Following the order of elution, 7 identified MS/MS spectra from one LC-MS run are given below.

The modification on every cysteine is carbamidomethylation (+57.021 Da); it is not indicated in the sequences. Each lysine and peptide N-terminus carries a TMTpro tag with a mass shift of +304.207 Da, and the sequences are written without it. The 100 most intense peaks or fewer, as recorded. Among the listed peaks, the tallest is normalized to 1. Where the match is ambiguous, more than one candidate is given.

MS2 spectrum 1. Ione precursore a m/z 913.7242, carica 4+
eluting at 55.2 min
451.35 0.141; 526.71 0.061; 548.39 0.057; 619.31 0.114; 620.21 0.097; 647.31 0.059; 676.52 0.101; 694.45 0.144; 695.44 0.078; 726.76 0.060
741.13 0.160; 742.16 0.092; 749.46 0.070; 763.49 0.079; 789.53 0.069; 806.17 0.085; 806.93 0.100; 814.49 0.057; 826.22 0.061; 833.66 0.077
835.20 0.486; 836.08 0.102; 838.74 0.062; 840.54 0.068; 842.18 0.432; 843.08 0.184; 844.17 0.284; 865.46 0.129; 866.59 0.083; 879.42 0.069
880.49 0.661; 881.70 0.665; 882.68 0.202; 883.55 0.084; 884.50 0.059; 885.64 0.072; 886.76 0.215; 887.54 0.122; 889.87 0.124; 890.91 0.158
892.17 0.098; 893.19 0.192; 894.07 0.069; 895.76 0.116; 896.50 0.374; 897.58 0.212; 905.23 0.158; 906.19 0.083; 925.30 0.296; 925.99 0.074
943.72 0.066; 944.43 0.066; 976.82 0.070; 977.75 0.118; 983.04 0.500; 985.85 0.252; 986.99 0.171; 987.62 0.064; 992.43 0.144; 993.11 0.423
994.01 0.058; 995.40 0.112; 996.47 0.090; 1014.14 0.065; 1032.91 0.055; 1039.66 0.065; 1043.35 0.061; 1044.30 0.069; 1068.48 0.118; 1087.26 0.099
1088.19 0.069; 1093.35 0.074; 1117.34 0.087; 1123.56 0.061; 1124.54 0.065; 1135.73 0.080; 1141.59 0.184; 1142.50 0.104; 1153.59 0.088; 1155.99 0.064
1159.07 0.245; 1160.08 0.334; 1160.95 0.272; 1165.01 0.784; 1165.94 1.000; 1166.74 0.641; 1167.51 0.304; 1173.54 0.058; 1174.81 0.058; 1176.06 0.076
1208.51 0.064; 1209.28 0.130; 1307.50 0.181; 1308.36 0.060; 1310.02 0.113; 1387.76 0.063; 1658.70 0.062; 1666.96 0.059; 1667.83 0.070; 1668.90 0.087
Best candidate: AENKGENESDEGDKIQDGENEK
Confidence in the match: 0.99
Cleavages seen: 9 of 21
Order not fixed by the main ion series: A1-E8, E11-D13, K14-I15, G18-E19, N20-E21
Peak identities: 451.35 y1, 619.31 b3 or b6^2+, 676.52 b7^2+ or y3-H2O, 694.45 y3, 695.44 y3 iso1, 741.13 b8^2+, 835.20 y9^2+, 842.18 b10^2+, 844.17 b15^3+, 880.49 y5, 886.76 b16^3+, 985.85 y12^2+, 992.43 b13^2+, 995.40 y6, 996.47 y6 iso1, 1043.35 y13^2+, 1123.56 y7, 1668.90 y9

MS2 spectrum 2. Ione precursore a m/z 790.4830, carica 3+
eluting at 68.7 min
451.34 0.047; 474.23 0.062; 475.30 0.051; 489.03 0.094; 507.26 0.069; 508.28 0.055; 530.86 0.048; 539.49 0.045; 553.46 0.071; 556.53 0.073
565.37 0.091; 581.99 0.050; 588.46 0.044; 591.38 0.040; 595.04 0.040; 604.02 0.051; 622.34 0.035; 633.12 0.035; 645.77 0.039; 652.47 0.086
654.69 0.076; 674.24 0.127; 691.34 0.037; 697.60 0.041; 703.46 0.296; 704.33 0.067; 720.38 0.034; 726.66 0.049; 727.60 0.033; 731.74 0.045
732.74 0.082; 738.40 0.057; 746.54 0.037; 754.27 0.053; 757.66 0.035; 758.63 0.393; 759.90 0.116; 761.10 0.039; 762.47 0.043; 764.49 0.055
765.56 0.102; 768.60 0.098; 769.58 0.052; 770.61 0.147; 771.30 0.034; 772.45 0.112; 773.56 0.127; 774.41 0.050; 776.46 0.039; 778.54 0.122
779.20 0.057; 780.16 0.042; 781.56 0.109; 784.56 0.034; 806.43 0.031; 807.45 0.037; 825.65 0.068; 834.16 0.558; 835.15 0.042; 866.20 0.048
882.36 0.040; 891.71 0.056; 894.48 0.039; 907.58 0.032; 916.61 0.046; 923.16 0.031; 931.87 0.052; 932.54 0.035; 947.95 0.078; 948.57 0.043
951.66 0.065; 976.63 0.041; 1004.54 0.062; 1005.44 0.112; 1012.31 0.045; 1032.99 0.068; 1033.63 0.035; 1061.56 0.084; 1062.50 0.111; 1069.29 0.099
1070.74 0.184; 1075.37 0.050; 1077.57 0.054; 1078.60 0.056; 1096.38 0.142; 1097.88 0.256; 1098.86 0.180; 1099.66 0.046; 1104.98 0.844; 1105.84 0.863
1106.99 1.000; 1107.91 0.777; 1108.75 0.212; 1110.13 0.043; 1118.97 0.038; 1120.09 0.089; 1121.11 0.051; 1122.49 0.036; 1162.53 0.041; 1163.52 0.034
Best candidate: GILDKEEANAIKR
Confidence in the match: 0.99
Cleavages seen: 4 of 12
Species: Rattus norvegicus
Order not fixed by the main ion series: G1-L3, K5-E6, A8-R13
Peak identities: 489.03 y6^2+, 588.46 b3, 703.46 b4, 704.33 b4 iso1, 732.74 b12^3+ or b8^2+, 773.56 y4-H2O, 774.41 y4-H2O iso1, 834.16 y9^2+, 976.63 y6, 1105.84 y7

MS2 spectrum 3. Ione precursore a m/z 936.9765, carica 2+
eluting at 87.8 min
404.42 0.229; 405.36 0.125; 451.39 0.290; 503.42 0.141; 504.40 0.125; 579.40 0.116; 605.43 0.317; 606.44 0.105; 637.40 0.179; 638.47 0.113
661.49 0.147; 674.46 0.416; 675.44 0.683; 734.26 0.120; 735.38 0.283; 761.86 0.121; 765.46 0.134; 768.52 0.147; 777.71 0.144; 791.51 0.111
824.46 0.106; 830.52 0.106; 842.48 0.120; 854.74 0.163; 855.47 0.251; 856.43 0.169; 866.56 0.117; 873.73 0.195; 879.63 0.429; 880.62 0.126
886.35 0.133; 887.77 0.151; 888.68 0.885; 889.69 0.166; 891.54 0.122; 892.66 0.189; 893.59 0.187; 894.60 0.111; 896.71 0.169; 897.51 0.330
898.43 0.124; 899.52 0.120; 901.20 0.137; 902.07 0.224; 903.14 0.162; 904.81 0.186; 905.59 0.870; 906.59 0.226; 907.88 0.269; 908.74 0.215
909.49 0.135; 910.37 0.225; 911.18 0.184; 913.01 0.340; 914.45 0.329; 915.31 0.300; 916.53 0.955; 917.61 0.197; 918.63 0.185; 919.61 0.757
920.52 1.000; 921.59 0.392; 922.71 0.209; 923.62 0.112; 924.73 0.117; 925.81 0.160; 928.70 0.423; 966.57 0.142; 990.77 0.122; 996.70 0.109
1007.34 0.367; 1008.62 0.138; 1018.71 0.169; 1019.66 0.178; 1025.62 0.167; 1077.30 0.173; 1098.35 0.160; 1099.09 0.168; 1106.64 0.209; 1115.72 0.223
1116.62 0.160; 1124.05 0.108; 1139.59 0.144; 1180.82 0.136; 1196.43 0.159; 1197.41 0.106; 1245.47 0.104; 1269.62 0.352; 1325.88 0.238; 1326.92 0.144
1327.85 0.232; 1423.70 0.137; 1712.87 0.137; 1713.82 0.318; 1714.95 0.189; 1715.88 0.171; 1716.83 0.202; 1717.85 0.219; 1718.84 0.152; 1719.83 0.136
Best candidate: NADYSYSMWK
Confidence in the match: 0.90
Cleavages seen: 3 of 9
Order not fixed by the main ion series: N1-D3, Y4-M8
Peak identities: 451.39 y1, 605.43 b3, 606.44 b3 iso1, 637.40 y2, 768.52 y3 or b4, 855.47 y4 or b5, 1018.71 y5 or b6

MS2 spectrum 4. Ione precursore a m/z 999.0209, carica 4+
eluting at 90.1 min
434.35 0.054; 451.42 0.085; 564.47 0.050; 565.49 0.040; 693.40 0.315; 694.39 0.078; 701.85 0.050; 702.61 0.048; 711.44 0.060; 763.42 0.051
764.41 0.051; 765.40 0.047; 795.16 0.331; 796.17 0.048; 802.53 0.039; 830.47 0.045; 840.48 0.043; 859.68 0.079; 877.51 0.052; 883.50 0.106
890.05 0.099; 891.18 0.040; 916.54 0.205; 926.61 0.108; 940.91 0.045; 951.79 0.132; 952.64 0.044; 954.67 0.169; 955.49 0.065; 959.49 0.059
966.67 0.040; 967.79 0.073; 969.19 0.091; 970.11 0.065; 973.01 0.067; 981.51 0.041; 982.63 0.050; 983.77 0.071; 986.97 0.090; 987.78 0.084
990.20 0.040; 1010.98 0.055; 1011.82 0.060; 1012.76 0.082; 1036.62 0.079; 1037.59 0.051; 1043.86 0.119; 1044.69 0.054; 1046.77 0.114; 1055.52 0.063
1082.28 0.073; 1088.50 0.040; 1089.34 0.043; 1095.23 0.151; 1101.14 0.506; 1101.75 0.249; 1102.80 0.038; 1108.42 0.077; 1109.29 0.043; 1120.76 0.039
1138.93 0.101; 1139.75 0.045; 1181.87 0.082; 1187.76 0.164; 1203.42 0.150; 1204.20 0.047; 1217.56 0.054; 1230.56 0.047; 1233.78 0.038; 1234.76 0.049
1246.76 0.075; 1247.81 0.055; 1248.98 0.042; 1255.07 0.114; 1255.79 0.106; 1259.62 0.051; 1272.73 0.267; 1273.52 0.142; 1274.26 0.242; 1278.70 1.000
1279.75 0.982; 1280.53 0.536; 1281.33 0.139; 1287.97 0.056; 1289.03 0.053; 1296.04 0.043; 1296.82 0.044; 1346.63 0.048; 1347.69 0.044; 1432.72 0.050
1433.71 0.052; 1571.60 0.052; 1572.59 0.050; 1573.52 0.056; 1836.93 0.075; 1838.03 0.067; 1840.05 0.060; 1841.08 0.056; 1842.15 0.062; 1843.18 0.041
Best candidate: ESGDHEEEEKEIAALEGERPLPVEMEK
Confidence in the match: 0.99
Cleavages seen: 17 of 26
Species: Rattus norvegicus
Order not fixed by the main ion series: E1-D4, L15-E16, G17-R19, P20-L21, P22-V23, M25-E26
Peak identities: 451.42 y1, 693.40 b4, 711.44 y3, 795.16 y11^2+, 830.47 b5, 840.48 y4, 883.50 y18^3+, 890.05 b10^2+, 926.61 y19^3+, 951.79 y14^2+, 954.67 b11^2+, 959.49 b6, 969.19 y20^3+, 986.97 y15^2+, 1036.62 y6, 1037.59 y6 iso1, 1043.86 y16^2+, 1046.77 b13^2+, 1082.28 b14^2+, 1088.50 b7, 1095.23 b24^3+ or y23-H2O^3+, 1101.14 y23^3+, 1138.93 b15^2+ or b25^3+, 1203.42 b16^2+, 1217.56 b8, 1246.76 y8, 1247.81 y8 iso1, 1346.63 b9, 1347.69 b9 iso1

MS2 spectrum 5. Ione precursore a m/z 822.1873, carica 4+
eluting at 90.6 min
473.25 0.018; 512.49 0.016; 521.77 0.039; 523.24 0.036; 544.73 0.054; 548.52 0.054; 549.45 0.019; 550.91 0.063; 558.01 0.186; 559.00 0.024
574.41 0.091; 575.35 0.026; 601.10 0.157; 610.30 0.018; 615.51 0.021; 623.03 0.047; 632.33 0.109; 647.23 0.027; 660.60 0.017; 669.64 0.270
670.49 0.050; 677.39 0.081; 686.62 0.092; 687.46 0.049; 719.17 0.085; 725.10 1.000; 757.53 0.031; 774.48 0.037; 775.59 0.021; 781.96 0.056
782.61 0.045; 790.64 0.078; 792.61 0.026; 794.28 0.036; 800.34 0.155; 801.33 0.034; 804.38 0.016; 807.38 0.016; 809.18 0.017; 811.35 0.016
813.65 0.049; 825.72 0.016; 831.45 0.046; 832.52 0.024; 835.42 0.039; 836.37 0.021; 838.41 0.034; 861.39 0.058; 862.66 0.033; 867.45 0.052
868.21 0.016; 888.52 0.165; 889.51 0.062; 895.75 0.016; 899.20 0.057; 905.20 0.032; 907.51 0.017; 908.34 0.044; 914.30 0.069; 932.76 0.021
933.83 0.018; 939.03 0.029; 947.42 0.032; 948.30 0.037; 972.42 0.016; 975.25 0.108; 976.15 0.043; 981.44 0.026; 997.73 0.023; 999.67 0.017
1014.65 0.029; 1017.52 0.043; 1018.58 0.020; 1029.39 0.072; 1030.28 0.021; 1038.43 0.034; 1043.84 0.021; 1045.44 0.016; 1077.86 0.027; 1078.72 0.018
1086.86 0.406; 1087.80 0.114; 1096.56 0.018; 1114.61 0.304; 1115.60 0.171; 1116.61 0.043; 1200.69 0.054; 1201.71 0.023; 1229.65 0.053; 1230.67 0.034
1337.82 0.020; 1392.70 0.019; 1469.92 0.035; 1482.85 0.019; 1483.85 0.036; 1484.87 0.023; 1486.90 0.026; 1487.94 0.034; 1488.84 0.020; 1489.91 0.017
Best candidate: IRPLTSLDHPQSPFYDPEGGSITQVAR
Confidence in the match: 0.99
Cleavages seen: 10 of 26
Order not fixed by the main ion series: I1-D8, P10-Q11, S12-F14, S21-R27
Peak identities: 558.01 y11^2+, 574.41 y5 or b2, 601.10 b8^2+, 632.33 b14^3+, 669.64 b9^2+, 686.62 b15^3+, 725.10 b16^3+, 774.48 y7, 775.59 y7 iso1, 800.34 b18^3+, 831.45 y8, 832.52 y8 iso1, 862.66 y16^2+, 888.52 y9, 889.51 y9 iso1, 975.25 y18^2+, 1017.52 y10, 1018.58 y10 iso1, 1086.86 b16^2+, 1114.61 y11, 1115.60 y11 iso1, 1200.69 b8, 1201.71 b8 iso1, 1229.65 y12, 1230.67 y12 iso1, 1392.70 y13

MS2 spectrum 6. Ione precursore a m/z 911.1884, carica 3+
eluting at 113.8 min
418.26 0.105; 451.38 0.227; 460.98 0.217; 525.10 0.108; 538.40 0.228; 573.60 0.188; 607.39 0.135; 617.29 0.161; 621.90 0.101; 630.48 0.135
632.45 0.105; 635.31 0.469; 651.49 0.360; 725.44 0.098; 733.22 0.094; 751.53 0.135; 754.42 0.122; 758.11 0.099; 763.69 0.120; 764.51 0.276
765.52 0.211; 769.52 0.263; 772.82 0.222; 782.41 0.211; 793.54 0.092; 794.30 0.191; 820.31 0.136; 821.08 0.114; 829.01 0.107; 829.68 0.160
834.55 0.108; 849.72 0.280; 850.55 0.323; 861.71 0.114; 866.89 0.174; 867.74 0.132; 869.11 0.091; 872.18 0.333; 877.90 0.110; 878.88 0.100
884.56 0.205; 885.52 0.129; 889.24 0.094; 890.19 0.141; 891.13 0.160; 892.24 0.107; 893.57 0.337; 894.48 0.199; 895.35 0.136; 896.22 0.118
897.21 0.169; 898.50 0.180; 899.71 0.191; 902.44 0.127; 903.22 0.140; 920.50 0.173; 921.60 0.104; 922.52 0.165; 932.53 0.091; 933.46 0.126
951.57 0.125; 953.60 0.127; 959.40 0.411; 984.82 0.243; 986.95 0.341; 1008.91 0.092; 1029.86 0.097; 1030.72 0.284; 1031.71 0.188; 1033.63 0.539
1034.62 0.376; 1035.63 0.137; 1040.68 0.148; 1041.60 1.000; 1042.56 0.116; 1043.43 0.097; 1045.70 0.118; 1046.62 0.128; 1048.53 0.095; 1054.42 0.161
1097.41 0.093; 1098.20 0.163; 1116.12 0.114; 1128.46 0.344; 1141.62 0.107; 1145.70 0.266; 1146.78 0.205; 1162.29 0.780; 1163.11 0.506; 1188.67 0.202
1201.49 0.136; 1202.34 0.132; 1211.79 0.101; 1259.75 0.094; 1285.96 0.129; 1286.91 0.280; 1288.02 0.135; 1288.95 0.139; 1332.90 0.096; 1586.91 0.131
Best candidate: ASSGLEALPEVDLPHFIISK
Confidence in the match: 0.99
Cleavages seen: 9 of 19
Order not fixed by the main ion series: A1-G4, L5-A7, P9-E10, V11-L13, P14-F16
Peak identities: 451.38 y1, 538.40 y2, 607.39 b4, 651.49 y3, 764.51 y4, 893.57 y5-H2O, 894.48 y5-H2O iso1, 920.50 b7, 921.60 b7 iso1, 984.82 b16^2+, 1030.72 y6-H2O, 1033.63 b8, 1034.62 b8 iso1, 1141.62 b19^2+, 1145.70 y7, 1146.78 y7 iso1, 1259.75 b10, 1586.91 b13

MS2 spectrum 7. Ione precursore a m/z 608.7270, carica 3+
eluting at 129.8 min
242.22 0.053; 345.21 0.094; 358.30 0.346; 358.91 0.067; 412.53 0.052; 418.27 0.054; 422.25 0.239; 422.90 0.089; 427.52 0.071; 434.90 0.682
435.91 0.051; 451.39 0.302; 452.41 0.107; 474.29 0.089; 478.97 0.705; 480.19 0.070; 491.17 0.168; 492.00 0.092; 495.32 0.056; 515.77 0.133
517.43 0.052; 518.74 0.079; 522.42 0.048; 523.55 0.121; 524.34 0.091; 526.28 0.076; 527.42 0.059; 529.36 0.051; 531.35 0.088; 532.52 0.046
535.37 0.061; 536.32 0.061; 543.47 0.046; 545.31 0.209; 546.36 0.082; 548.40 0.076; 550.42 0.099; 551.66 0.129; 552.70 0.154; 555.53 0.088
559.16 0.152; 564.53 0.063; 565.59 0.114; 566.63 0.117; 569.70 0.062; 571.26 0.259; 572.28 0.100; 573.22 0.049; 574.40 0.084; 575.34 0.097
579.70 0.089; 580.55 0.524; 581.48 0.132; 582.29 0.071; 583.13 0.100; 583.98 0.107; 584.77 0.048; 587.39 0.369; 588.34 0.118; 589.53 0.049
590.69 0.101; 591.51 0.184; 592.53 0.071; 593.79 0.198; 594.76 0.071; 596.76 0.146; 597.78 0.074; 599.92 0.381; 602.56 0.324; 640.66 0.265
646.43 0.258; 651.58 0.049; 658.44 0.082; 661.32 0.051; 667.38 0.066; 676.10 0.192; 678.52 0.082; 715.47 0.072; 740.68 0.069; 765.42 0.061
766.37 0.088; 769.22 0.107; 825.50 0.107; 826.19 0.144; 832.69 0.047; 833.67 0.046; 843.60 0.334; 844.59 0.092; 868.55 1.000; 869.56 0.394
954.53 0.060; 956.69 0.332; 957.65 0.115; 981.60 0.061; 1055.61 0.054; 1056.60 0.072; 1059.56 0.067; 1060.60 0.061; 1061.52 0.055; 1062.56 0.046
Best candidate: LIALQIPLLAEGIR
Confidence in the match: 0.99
Cleavages seen: 10 of 13
Species: Rattus norvegicus
Order not fixed by the main ion series: A3-L4, P7-L8, I13-R14
Peak identities: 345.21 y3, 358.30 b4^2+, 418.27 b1, 434.90 y8^2+, 474.29 y4, 478.97 b6^2+, 531.35 b2, 545.31 y5, 546.36 y5 iso1, 555.53 y10^2+, 583.98 b8^2+, 640.66 b9^2+, 658.44 y6, 676.10 b10^2+, 715.47 b4, 769.22 b12^2+, 825.50 b13^2+ or b5-H2O, 843.60 b5, 844.59 b5 iso1, 868.55 y8, 869.56 y8 iso1, 956.69 b6, 957.65 b6 iso1, 981.60 y9

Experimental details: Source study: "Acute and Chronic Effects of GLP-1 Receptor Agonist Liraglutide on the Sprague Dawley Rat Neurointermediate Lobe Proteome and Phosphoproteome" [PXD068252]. Taxonomy: Rattus norvegicus. Experimental condition: material: neurointermediate lobe of pituitary; strain: Sprague Dawley; fraction: 12. The protease here was trypsin. Spectra from Orbitrap Fusion Lumos, fragmentation method CID. Low-resolution MS/MS; allow 0.5 m/z on fragment masses.